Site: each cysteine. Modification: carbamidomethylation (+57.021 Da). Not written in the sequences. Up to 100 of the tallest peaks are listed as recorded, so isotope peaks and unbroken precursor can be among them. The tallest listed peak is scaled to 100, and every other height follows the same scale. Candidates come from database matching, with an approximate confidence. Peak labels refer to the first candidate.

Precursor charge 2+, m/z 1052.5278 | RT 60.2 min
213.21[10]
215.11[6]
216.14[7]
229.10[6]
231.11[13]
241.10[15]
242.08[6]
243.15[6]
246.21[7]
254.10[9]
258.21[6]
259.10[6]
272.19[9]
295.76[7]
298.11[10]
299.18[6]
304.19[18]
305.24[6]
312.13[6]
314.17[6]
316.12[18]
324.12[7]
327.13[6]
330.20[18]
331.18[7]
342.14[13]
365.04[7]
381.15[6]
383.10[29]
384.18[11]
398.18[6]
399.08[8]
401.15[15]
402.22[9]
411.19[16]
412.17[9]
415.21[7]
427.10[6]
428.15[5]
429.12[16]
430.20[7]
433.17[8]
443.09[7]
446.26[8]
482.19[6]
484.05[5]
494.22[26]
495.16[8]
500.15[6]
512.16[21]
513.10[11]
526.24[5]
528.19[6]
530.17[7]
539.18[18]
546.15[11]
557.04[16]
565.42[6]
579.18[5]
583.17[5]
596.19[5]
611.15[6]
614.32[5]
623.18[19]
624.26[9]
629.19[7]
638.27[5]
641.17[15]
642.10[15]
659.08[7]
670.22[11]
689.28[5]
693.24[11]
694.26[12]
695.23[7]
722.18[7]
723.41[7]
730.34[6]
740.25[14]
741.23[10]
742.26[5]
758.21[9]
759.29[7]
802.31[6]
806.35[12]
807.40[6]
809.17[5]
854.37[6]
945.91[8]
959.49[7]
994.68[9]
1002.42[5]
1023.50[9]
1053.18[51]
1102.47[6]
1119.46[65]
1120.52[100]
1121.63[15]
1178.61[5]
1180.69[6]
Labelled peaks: y2 = 304.19, y3 = 433.17, y4 = 546.15, y5 = 693.24, y6 = 806.35, y9 = 1119.46, b3 = 316.12, b4 = 429.12, b5 = 530.17, b7 = 758.21, y3-H2O = 415.21, y4-H2O = 528.19, y9-NH3 = 1102.47, b2-H2O = 241.10, b3-H2O = 298.11, b4-H2O = 411.19, b5-H2O = 512.16, b6-H2O = 641.17, b7-H2O = 740.25, a2 = 231.11, a4 = 401.15, a7 = 730.34, y6 13C = 807.40
Assignment: EEGLTEVLNPSEIFLEER [0.99]
PTMs: none
Formula: C92H146N22O34
Precursor error: +1.8 ppm
Matched intensity: 30%
From protein: DNA repair protein RadA (radA, P37572)
Order not shown by the fragments: E1-G3, E6-V7, L8-N9, P10-E12, E17-R18

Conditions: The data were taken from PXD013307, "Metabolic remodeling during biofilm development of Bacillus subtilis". The biological source of the sample is Bacillus subtilis subsp. subtilis NCIB 3610 = ATCC 6051 = DSM 10. Proteolysis: trypsin. The peptide ions were fragmented by HCD. Fragment tolerance: 0.5 m/z.